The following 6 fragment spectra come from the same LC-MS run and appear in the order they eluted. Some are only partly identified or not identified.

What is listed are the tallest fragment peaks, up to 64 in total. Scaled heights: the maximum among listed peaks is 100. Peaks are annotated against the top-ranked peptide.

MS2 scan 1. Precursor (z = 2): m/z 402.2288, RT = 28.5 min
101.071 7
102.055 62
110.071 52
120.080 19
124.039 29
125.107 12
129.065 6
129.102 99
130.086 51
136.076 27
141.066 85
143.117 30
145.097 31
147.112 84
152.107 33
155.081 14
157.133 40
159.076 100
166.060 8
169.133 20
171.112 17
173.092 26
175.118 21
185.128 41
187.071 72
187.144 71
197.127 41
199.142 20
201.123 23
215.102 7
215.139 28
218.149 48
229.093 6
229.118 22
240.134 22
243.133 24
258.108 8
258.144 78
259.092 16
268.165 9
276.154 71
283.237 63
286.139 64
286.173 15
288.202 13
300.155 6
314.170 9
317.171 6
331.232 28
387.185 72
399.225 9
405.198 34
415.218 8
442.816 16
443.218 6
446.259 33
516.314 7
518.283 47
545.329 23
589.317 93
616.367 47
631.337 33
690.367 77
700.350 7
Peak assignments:
147.112 → y1
276.154 → y2
405.198 → y3
518.283 → y4
589.317 → y5
690.367 → y6
215.139 → b2
286.173 → b3
129.102 → y1-H2O
130.086 → y1-NH3
258.144 → y2-H2O
387.185 → y3-H2O
197.127 → b2-H2O
268.165 → b3-H2O
187.144 → a2
314.170 → internal ALE
415.218 → internal TALE
102.055 → immonium E
Suggested sequence: LTALEEK
Match probability: 95%
PTMs: none; Formula: C35H62N8O13; Calculated monoisotopic mass: 802.4436 Da; Mass error: -0.7 ppm; Explained intensity: 43%; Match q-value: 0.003

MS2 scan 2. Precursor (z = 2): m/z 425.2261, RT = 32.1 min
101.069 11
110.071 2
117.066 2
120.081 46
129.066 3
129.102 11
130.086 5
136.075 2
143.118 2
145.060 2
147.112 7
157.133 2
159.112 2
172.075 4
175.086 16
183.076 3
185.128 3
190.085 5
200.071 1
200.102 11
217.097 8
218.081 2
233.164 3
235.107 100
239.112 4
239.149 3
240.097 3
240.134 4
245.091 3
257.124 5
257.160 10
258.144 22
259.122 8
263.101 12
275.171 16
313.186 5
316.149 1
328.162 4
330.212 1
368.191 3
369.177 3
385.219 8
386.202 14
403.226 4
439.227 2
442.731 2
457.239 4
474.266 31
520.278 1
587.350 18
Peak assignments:
147.112 → y1
275.171 → y2
403.226 → y3
474.266 → y4
587.350 → y5
263.101 → b2
129.102 → y1-H2O
130.086 → y1-NH3
257.160 → y2-H2O
258.144 → y2-NH3
385.219 → y3-H2O
386.202 → y3-NH3
457.239 → y4-NH3
245.091 → b2-H2O
235.107 → a2
157.133 → internal IA-CO
185.128 → internal IA
200.102 → internal AQ
257.124 → internal QQ
313.186 → internal IAQ
328.162 → internal AQQ
101.069 → immonium Q
120.081 → immonium F
Suggested sequence: DFIAQQK
Match probability: 95%
PTMs: none; Formula: C38H60N10O12; Calculated monoisotopic mass: 848.4392 Da; Mass error: -1.8 ppm; Explained intensity: 79%; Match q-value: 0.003

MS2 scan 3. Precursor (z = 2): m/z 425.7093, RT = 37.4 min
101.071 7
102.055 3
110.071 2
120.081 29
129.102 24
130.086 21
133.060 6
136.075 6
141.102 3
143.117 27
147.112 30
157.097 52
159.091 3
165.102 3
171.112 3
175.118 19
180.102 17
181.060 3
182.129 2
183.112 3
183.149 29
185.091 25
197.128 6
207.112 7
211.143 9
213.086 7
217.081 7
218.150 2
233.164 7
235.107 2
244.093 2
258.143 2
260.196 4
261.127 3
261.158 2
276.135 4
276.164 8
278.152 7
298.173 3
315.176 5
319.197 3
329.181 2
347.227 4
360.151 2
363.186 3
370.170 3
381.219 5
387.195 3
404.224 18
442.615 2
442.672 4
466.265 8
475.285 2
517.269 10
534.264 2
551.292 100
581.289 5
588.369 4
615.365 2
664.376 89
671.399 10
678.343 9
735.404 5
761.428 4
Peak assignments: -
Suggested sequence: unassigned

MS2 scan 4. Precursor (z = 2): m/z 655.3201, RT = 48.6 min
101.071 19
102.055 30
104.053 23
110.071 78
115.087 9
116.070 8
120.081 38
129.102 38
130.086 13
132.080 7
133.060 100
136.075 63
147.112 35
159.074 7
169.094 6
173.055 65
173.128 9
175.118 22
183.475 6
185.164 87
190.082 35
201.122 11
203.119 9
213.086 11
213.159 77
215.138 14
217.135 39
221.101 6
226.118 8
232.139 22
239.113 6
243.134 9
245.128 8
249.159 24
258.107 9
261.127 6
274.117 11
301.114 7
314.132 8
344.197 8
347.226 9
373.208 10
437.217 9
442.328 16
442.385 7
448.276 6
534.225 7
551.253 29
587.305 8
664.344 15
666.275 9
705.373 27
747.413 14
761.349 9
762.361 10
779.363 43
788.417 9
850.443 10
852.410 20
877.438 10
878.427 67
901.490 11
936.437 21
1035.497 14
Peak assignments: -
Suggested sequence: unassigned

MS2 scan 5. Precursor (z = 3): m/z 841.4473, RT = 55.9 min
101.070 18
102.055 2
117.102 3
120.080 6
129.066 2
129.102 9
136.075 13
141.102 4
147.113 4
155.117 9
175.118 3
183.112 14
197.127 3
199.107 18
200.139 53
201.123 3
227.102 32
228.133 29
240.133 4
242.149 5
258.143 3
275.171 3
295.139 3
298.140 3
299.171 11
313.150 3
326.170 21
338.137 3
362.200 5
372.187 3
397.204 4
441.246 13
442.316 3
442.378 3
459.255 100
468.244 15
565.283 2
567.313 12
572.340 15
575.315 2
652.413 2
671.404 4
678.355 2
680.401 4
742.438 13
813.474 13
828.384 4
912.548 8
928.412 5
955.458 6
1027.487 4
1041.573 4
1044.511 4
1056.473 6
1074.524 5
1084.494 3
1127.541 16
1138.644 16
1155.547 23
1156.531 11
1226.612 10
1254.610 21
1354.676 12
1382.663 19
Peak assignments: -
Suggested sequence: not identified
Seems to contain ions of: NLAEEDRPMVVQPEVAAVIPSQK [z=3] - y1 147.113, b2 228.133, y2 275.171, b3 299.171, y3 362.200, y4 459.255, y5 572.340, y6 671.404, b7 828.384, y9 912.548, b9 1056.473, y11 1138.644, b10 1155.547, b11 1254.610

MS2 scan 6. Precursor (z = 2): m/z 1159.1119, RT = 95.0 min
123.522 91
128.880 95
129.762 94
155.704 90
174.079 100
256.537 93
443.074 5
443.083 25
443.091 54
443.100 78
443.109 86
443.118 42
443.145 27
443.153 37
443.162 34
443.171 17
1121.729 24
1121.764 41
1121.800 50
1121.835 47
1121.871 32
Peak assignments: -
Suggested sequence: no confident match

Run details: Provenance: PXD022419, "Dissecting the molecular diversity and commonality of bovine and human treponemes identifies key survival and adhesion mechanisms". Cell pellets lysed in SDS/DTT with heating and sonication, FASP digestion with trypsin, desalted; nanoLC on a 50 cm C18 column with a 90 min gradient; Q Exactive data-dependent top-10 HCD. Sample conditions: material: cell pellet. Protein digestion was performed with trypsin. Data acquired on Q Exactive.